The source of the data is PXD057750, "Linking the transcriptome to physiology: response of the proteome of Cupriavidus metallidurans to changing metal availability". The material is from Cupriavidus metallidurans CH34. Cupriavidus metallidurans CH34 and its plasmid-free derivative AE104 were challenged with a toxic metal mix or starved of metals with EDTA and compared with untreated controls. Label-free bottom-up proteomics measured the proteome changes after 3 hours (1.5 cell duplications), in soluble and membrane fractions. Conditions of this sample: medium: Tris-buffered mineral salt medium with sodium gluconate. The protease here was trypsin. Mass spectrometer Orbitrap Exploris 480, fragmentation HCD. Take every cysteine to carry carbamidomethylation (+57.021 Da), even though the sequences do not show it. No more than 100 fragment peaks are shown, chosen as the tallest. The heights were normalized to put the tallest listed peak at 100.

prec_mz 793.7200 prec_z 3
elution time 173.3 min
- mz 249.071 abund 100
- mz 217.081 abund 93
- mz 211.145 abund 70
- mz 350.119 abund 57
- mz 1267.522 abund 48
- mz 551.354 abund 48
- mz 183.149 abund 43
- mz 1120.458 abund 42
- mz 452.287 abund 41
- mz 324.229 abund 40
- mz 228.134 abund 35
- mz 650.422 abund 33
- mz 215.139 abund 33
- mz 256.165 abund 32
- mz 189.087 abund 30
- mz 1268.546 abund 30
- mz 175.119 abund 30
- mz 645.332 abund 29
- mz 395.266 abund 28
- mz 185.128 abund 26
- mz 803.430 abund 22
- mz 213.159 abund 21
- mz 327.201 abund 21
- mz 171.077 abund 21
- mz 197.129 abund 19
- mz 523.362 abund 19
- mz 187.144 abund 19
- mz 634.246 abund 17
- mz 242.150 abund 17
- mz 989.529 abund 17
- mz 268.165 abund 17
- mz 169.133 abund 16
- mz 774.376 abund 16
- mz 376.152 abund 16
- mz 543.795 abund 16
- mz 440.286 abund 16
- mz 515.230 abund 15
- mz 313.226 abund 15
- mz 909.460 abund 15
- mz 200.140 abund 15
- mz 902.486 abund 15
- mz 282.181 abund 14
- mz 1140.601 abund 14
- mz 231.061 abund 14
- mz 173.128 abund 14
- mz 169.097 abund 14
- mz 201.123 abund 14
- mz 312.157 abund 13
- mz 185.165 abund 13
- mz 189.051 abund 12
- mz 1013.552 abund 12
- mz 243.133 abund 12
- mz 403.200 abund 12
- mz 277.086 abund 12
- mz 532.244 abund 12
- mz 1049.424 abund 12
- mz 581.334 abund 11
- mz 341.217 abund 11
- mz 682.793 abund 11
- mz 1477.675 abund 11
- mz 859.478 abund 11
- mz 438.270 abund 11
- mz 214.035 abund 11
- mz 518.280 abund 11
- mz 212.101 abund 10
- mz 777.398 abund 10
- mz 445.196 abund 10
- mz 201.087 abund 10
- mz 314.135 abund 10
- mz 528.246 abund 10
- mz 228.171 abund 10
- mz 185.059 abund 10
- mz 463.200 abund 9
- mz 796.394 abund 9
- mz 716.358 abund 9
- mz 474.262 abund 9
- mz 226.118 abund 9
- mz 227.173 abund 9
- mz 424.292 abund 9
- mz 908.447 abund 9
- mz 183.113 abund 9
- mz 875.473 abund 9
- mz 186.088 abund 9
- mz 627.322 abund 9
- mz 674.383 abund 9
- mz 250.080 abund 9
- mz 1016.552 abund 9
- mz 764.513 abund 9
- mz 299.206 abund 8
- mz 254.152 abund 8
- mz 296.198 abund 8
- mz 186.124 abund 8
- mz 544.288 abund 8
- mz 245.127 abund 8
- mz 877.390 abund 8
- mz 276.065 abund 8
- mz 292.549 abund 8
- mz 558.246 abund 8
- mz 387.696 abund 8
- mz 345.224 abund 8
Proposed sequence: GVVM(+15.99)ELEDCAFPLLAGVVITDD
Assignment confidence: 99%
Also possible: -
Formula: C104H167N23O36S2; Calculated monoisotopic mass: 2378.1386 Da; Error: -0.2 ppm; Cleavages seen: 12 of 21; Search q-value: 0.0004; Taxon: Cupriavidus metallidurans; Observed mass: 2378.138 Da; Specificity: one end was not made by the enzyme; Stretches of unproven order: G1-V3, D8-C9, P12-L13, L14-V18
Ions assigned:
int. AGV 228.134
a3 228.171
y2-H2O 231.061
int. LAG 242.150
y2 249.071
b3 256.165
int. PLL 324.229
int. AGVV 327.201
int. LAGV 341.217
y3 350.119
int. VM(+15.99)E 376.152
int. PLLA 395.266
b4 403.200
y4-H2O 445.196
int. PLLAG 452.287
y4 463.200
b5 532.244
int. PLLAGV 551.354
b6-H2O 627.322
b6 645.332
b7 774.376
y9 902.486
b9 1049.424
b10 1120.458
b11 1267.522
b13 1477.675